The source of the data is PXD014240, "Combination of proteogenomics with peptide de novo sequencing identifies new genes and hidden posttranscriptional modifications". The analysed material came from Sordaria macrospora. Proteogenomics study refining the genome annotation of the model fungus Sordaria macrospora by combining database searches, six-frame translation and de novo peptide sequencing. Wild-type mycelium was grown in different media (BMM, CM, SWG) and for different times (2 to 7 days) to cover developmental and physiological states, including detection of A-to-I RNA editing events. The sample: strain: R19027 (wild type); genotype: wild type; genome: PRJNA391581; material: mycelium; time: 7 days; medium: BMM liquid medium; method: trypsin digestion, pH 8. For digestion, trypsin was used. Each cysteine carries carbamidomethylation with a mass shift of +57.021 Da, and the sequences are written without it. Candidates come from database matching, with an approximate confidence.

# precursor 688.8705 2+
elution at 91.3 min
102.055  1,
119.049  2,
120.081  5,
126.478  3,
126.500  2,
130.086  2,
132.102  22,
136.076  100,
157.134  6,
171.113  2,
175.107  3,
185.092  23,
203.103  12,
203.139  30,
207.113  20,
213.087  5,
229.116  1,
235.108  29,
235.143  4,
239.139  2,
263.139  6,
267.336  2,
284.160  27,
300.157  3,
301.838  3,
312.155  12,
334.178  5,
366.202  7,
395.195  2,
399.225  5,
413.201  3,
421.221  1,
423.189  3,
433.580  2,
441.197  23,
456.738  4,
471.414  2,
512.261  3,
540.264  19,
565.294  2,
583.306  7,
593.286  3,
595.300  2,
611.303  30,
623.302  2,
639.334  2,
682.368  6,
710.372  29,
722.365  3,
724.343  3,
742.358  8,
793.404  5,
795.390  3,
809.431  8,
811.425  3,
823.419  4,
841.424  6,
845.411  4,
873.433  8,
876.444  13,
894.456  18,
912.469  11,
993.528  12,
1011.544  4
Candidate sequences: {"TTVPDVEVAVYAL": 0.99}
Modified residues: none; Error: +2.1 ppm; Share of listed intensity explained: 77%; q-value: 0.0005; From protein: Uncharacterized protein (SMACR_09183, A0A8S8ZJQ0); Taxon: Sordaria macrospora; Neutral mass: 1375.726 Da; Cleavage: one end was not made by the enzyme; Order not shown by the fragments: V3-P4, D5-E7
Assigned peaks: [(132.102, "y(1)"), (203.139, "y(2)"), (366.202, "y(3)"), (203.103, "b(2)"), (399.225, "b(4)"), (742.358, "b(7)"), (841.424, "b(8)"), (912.469, "b(9)"), (1011.544, "b(10)"), (185.092, "b(2)-H2O"), (284.160, "b(3)-H2O"), (595.300, "b(6)-H2O"), (724.343, "b(7)-H2O"), (823.419, "b(8)-H2O"), (894.456, "b(9)-H2O"), (993.528, "b(10)-H2O"), (175.107, "a(2)"), (171.113, "int. VA"), (207.113, "int. YA-CO"), (213.087, "int. PD"), (229.116, "int. VE"), (235.108, "int. YA"), (235.143, "int. VY-CO"), (263.139, "int. VY"), (300.157, "int. EVA"), (312.155, "int. VPD"), (334.178, "int. AVY"), (413.201, "int. TVPD"), (441.197, "int. PDVE"), (540.264, "int. PDVEV"), (611.303, "int. PDVEVA"), (102.055, "Imm-E"), (136.076, "Imm-Y")]